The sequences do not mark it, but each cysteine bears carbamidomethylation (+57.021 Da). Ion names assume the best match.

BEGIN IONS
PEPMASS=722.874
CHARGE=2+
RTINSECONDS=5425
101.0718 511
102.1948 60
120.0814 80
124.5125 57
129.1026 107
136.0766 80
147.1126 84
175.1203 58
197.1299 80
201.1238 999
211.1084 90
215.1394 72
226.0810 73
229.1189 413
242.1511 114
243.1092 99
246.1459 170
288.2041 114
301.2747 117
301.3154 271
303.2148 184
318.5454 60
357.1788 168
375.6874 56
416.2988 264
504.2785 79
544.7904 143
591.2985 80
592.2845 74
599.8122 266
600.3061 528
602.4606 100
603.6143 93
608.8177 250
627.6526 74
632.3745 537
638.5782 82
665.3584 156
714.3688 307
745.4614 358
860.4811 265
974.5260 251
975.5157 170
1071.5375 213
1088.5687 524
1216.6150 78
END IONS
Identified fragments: {"147.1126": "y1 +K", "303.2148": "y2 +R", "416.2988": "y3 +L", "632.3745": "y5 +SE", "745.4614": "y6 +I", "860.4811": "y7 +D", "974.5260": "y8 +N", "1088.5687": "y9 +N", "544.7904": "y9^2+", "1216.6150": "y10 +Q", "608.8177": "y10^2+", "665.3584": "y11^2+ +L", "229.1189": "b2 +DL", "357.1788": "b3 +Q", "129.1026": "y1-H2O", "1071.5375": "y9-NH3", "599.8122": "y10-H2O^2+", "600.3061": "y10-NH3^2+", "211.1084": "b2-H2O", "201.1238": "a2", "714.3688": "prec-NH3^2+", "242.1511": "int LQ", "243.1092": "int QN", "101.0718": "imm Q"}
Possible peptides:
- DLQNNDISELRK (prob. 99%)
Modifications: none | Theoretical neutral mass: 1443.7318 Da | Explained intensity: 77% | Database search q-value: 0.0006 | Neutral mass: 1443.733 Da

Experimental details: Organism of origin: Homo sapiens. Sample conditions: material: articular cartilage; clinical group: normal (Collins grade 0-1); treatment: no treatment; time: 21 days culture; medium: low-glucose phenol red-free DMEM. Digestion: trypsin. The peptide ions were fragmented by HCD; the mass spectrometer was Q Exactive HF-X.